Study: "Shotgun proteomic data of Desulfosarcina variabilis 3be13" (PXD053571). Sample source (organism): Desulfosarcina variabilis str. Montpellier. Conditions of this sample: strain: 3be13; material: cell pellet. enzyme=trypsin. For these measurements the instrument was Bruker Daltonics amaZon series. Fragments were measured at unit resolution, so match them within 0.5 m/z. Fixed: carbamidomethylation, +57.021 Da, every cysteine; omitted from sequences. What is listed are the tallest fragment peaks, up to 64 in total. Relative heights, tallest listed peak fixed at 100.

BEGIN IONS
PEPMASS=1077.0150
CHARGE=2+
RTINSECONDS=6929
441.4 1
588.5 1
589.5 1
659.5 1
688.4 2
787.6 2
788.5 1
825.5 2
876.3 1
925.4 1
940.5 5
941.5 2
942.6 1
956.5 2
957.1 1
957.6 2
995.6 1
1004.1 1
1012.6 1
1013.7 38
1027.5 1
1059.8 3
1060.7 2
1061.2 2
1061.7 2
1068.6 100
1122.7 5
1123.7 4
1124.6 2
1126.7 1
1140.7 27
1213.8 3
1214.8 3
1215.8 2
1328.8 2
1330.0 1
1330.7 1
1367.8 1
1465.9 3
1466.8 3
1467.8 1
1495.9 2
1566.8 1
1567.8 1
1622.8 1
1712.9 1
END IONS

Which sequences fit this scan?
  EICEGVHDSIPEQAFYMK	99%

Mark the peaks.
441.4 y3
588.5 y4
659.5 y5
688.4 b6
787.6 y6
788.5 y6 isotope
940.5 b8
941.5 b8 isotope
1013.7 y8
1122.7 b10-H2O
1123.7 b10-H2O isotope
1140.7 b10
1213.8 y10
1214.8 y10 isotope
1465.9 y12
1466.8 a13
1712.9 b15

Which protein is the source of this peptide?
ATP synthase subunit beta (atpD, A0A5K7ZGR2, Desulfosarcina widdelii), residues 438 to 455.

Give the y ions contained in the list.
y3, y4, y5, y6, y8, y10 and y12.

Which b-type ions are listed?
b6, b8, b10 and b15.

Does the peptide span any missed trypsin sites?
The peptide contains none.